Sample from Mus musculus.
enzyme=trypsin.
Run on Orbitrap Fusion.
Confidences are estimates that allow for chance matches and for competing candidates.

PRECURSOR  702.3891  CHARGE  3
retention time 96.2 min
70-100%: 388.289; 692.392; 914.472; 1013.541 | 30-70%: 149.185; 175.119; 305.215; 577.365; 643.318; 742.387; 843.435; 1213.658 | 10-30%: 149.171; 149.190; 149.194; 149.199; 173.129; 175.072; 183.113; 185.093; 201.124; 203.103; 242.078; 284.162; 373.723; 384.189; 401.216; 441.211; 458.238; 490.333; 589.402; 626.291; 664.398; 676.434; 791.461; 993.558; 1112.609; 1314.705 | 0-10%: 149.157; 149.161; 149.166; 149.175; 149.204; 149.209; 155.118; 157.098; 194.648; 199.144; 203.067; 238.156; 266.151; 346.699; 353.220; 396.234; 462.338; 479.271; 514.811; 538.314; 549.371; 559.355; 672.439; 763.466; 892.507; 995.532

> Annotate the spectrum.
175.119 → y1
401.216 → y3
458.238 → y4
643.318 → y6
742.387 → y7
843.435 → y8
914.472 → y9
1013.541 → y10
1112.609 → y11
1213.658 → y12
1314.705 → y13
203.067 → b2
692.392 → b4
346.699 → b4++
791.461 → b5
396.234 → b5++
892.507 → b6
993.558 → b7
384.189 → y3-NH3
441.211 → y4-NH3
626.291 → y6-NH3
995.532 → y10-H2O
242.078 → b3-H2O
175.072 → a2
664.398 → a4
763.466 → a5
157.098 → internal VG
173.129 → internal VT-CO
183.113 → internal VT-H2O
185.093 → internal TT-H2O
199.144 → internal VV
201.124 → internal VT
203.103 → internal TT
462.338 → internal GK[TMTpro]-CO
490.333 → internal GK[TMTpro]
559.355 → internal SGK[TMTpro]-H2O
577.365 → internal SGK[TMTpro]
589.402 → internal GK[TMTpro]V
676.434 → internal SGK[TMTpro]V
305.215 → whole tag

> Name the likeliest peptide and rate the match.
DSGK[TMTpro]VTTVVATVGQGPER
How sure: secure